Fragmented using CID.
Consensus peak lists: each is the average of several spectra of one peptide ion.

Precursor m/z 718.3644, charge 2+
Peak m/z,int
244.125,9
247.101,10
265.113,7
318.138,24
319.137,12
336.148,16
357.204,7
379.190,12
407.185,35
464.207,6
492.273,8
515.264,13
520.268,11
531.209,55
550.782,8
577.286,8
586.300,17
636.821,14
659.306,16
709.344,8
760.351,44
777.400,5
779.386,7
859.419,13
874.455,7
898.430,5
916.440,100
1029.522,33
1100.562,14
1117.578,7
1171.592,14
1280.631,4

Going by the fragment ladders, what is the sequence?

The 2+ precursor ion, m/z 718.3644, has neutral mass 1434.714 Da.

y ions read from the C-terminal end; the starting point is water plus a proton (19.018):
y2 319.137: +300.119 = a gap that could be H + Y, or N + W
y4 531.209: +212.072 = a gap that could be D + P
y5 659.306: +128.097 = K
y6 760.351: +101.045 = T
y7 859.419: +99.068 = V
y8 916.440: +57.021 = G
y9 1029.522: +113.082 = L/I
y10 1100.562: +71.040 = A
y11 1171.592: +71.030 = A
Gap between the last y ion and the whole peptide (MH+): 264.13 = a gap that could be T + Y

The b ions, taken from the N-terminus, build up from a proton (1.007):
b2 265.113: +264.106 = a gap that could be T + Y
b3 336.148: +71.035 = A
b4 407.185: +71.037 = A
b5 520.268: +113.083 = L/I
b6 577.286: +57.018 = G
b8 777.400: +200.114 = a gap that could be L/I + S, or T + V
b ion 1117.578: +340.178 = a stretch of undetermined residues
b ion 1280.631: +163.053 = Y
Interval from the last b ion to the full peptide (MH+ less H2O): 137.08 = H

Sequence with mass gaps: [264.106 Da]AALGVTK[212.072 Da]YH. Any L could be I.

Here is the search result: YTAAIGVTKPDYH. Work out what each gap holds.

Gap 264.106 -> YT (264.111)
Gap 212.072 -> PD (212.080)
The peptide's calculated mass is 1434.714 Da.

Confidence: 99%
Annotation:
y(2) 319.137
y(4) 531.209
y(5) 659.306
y(6) 760.351
y(7) 859.419
y(8) 916.440
y(9) 1029.522
y(9)^2 515.264
y(10) 1100.562
y(10)^2 550.782
y(11) 1171.592
y(11)^2 586.300
y(12)^2 636.821
b(2) 265.113
b(3) 336.148
b(4) 407.185
b(5) 520.268
b(6) 577.286
b(8) 777.400
b(11) 1117.578
b(12) 1280.631
y(8)-H2O 898.430
b(2)-H2O 247.101
b(3)-H2O 318.138
a(4) 379.190
a(5) 492.273
prec-H2O^2 709.344
int TAA 244.125
int TAAI 357.204